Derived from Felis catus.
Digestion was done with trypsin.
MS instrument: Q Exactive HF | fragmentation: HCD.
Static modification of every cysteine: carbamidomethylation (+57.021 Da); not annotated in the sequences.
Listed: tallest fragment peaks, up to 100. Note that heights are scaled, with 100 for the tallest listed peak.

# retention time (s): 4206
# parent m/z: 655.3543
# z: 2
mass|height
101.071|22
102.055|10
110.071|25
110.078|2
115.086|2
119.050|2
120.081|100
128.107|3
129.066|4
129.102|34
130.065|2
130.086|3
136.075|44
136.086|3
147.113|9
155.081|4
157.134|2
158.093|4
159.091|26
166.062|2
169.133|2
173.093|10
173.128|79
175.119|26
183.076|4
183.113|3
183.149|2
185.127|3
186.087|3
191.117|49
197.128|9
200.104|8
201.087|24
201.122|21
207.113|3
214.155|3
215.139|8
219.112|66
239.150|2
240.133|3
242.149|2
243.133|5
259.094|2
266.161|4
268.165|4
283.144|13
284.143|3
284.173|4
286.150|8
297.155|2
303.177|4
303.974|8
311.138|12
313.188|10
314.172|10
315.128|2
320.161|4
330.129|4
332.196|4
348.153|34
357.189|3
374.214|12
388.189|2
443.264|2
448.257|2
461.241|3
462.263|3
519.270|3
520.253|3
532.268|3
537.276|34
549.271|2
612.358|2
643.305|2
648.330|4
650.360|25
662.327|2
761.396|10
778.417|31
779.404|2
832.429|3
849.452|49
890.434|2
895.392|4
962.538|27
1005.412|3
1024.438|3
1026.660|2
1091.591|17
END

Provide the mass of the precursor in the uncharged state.
1308.694 Da. Working: subtract the proton mass 1.00728 from the m/z, then multiply by 2.

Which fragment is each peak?
- y1+, 175.12
- y2+, 303.18
- y3+, 374.21
- y4+, 537.28
- y5+, 650.36
- y6+, 778.42
- y7+, 849.45
- y8+, 962.54
- y9+, 1091.59
- b2+, 219.11
- b3+, 348.15
- b4+, 461.24
- b5+, 532.27
- y1-NH3+, 158.09
- y2-NH3+, 286.15
- y3-NH3+, 357.19
- y4-NH3+, 520.25
- y6-NH3+, 761.40
- y7-NH3+, 832.43
- b6-NH3+, 643.31
- a2+, 191.12
- a3+, 320.16
- internal-LA-CO, 157.13
- internal-AE-CO, 173.09
- internal-AE-H2O, 183.08
- internal-LA, 185.13
- internal-AQ, 200.10
- internal-AE, 201.09
- internal-QI-CO, 214.16
- internal-EL-CO, 215.14
- internal-QI, 242.15
- internal-EL, 243.13
- internal-LAQ, 313.19
- internal-AEL, 314.17
- Q immonium, 101.07
- E immonium, 102.06
- F immonium, 120.08
- Y immonium, 136.08

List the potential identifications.
FAELAQIYAQR, probability 99%

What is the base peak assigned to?
That peak, m/z 120.081, is F immonium: the immonium ion of phenylalanine.

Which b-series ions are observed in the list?
b2, b3, b4 and b5.

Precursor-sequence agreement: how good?
Expected m/z 655.3486; deviation +8.7 ppm.

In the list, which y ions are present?
y1, y2, y3, y4, y5, y6, y7, y8 and y9.